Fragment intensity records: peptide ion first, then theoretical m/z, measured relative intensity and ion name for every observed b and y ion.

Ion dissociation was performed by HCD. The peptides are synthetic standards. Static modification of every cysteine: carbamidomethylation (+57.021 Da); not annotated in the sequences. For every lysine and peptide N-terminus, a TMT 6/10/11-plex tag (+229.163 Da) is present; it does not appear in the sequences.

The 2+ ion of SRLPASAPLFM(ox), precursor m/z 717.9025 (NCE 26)
[
166.053/20% [y1]
313.122/43% [y2]
377.742/1% [b5^2]
421.258/2% [b6^2]
456.777/12% [b7^2]
473.303/5% [b2]
505.303/17% [b8^2]
523.258/48% [y4]
561.845/54% [b9^2]
586.387/7% [b3]
594.296/6% [y5]
635.379/100% [b10^2]
754.477/5% [b5]
841.509/10% [b6]
849.417/6% [y8]
912.546/62% [b7]
1122.683/34% [b9]
1269.752/15% [b10]
]

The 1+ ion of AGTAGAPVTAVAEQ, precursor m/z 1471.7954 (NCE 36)
[
147.076/3% [y1]
276.119/1% [y2]
301.207/15% [b1]
347.156/1% [y3]
358.229/10% [b2]
459.276/28% [b3]
530.314/32% [b4]
587.335/85% [b5]
658.372/100% [b6]
755.425/12% [b7]
814.430/1% [y8]
854.493/19% [b8]
955.541/19% [b9]
1026.578/19% [b10]
1125.646/9% [b11]
1196.684/3% [b12]
1325.726/2% [b13]
]

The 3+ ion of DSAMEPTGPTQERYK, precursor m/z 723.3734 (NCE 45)
[
345.197/65% [b1]
348.224/7% [y3^2]
376.276/36% [y1]
412.745/2% [y4^2]
432.229/55% [b2]
476.774/2% [y5^2]
503.266/100% [b3]
539.339/34% [y2]
575.825/3% [y7^2]
604.335/5% [y8^2]
634.307/62% [b4]
654.859/2% [y9^2]
695.440/5% [y3]
703.385/13% [y10^2]
763.349/53% [b5]
824.483/2% [y4]
860.402/4% [b6]
961.450/4% [b7]
1018.471/4% [b8]
1150.642/3% [y7]
1207.663/5% [y8]
1308.711/3% [y9]
1405.764/10% [y10]
1534.806/2% [y11]
]

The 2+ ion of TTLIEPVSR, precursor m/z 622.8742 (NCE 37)
[
175.119/39% [y1]
262.151/7% [y2]
331.218/19% [b1]
361.219/2% [y3]
432.266/23% [b2]
458.272/98% [y4]
545.350/58% [b3]
587.315/11% [y5]
658.434/55% [b4]
700.399/17% [y6]
787.476/100% [b5]
813.483/14% [y7]
884.529/8% [b6]
914.531/28% [y8]
983.597/9% [b7]
1070.630/9% [b8]
]